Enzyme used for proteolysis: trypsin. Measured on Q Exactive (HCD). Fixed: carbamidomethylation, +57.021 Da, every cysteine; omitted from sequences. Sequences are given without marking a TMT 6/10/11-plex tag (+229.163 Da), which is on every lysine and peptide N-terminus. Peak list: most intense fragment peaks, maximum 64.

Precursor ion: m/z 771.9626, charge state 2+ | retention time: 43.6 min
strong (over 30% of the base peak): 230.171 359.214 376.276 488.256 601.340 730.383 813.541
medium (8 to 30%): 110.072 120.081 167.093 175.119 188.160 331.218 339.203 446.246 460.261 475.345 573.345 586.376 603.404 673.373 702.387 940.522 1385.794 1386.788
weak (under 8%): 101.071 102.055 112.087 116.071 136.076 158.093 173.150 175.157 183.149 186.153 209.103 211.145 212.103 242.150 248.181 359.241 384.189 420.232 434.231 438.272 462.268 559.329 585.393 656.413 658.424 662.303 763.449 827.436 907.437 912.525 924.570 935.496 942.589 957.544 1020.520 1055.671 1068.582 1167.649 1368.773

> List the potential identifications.
#1 EEIEPLQVK 0.99

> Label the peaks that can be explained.
mz,ion
101.071,immonium Q
102.055,immonium E
183.149,internal PL-CO
211.145,internal PL
230.171,intact tag
242.150,internal LQ
331.218,a1
339.203,internal PLQ
359.214,b1
376.276,y1
438.272,internal PLQV
460.261,a2
475.345,y2
488.256,b2
573.345,a3
585.393,y3-H2O
586.376,y3-NH3
601.340,b3
603.404,y3
702.387,a4
730.383,b4
763.449,precursor-NH3^2
813.541,y5
827.436,b5
912.525,a6
924.570,y6-H2O
940.522,b6
942.589,y6
1055.671,y7
1068.582,b7
1167.649,b8

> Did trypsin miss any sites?
No missed cleavages.

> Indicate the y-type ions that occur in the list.
y1, y2, y3, y5, y6 and y7.